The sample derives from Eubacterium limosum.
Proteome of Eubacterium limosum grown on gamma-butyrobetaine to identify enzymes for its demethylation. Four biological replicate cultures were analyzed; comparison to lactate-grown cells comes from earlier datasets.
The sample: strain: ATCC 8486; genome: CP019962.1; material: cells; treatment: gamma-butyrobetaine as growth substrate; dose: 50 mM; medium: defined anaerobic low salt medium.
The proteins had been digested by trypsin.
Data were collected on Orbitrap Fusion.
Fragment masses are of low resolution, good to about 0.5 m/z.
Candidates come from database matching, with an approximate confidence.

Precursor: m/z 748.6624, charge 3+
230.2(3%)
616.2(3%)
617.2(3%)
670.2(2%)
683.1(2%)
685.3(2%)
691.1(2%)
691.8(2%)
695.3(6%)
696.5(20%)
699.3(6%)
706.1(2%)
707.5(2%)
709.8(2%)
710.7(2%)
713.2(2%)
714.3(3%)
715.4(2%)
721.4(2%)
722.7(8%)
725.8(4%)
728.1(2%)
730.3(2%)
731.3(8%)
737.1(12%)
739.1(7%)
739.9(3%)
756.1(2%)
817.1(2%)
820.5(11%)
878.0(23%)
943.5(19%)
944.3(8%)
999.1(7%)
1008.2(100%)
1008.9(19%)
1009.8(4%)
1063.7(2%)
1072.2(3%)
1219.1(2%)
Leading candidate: TQEMDEEASNDSTINEFKR - fairly high, 90%
Molecular formula: C90H142N26O39S
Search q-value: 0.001
Observed mass: 2242.965 Da
Residues the ladder does not order: E7-R19
Interpreted peaks: 230.2 is b(2), 710.7 is b(13)-H2O++, 756.1 is y(13)++, 820.5 is y(14)++, 878.0 is y(15)++, 943.5 is y(16)++, 1008.2 is y(17)++, 1072.2 is y(18)++